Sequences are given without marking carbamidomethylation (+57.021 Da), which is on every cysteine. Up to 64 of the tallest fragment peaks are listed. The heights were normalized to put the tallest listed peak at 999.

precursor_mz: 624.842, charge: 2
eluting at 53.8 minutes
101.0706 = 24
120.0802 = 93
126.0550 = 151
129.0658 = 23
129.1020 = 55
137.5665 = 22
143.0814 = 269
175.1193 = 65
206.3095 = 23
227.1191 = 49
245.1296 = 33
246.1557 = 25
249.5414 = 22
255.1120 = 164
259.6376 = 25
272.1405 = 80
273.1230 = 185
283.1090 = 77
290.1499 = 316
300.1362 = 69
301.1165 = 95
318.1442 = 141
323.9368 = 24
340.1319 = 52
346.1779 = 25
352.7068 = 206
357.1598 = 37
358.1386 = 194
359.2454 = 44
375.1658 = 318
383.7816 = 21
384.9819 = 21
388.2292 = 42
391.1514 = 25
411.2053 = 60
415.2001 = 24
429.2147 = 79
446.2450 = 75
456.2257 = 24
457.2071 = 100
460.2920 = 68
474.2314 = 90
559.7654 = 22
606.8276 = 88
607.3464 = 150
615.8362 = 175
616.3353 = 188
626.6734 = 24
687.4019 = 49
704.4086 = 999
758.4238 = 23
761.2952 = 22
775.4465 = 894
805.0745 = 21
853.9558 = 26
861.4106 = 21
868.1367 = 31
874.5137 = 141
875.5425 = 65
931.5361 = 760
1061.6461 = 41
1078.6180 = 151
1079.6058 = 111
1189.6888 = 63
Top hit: [Acetyl]-QFGVAPFTIAR 0.99
Molecular formula: C59H89N15O15 | Intensity explained: 76% | Protein: Collagen alpha-3(VI) chain (COL6A3, P12111) | Location: 1361-1371 | Taxon: Homo sapiens | Neutral mass: 1247.669 Da | Residues the ladder does not order: none
Annotation:
101.07,Imm-Q
120.08,Imm-F
143.08,a1
175.12,y1
245.13,internal PF
246.16,y2
290.15,a2
300.14,b2-18
301.12,b2-17
318.14,b2
346.18,internal PFT
352.71,y6^2
357.16,b3-18
358.14,b3-17
359.25,y3
375.17,b3
388.23,y7^2
456.23,b4-18
457.21,b4-17
460.29,y4
474.23,b4
607.35,y5
615.84,prec-18^2
616.34,prec-17^2
704.41,y6
758.42,y7-17
775.45,y7
874.51,y8
931.54,y9
1078.62,y10

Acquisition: The sample comes from Homo sapiens. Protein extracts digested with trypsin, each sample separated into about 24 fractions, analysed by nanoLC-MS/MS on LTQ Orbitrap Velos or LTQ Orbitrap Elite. Protein digestion was performed with trypsin. MS/MS fragmentation: HCD.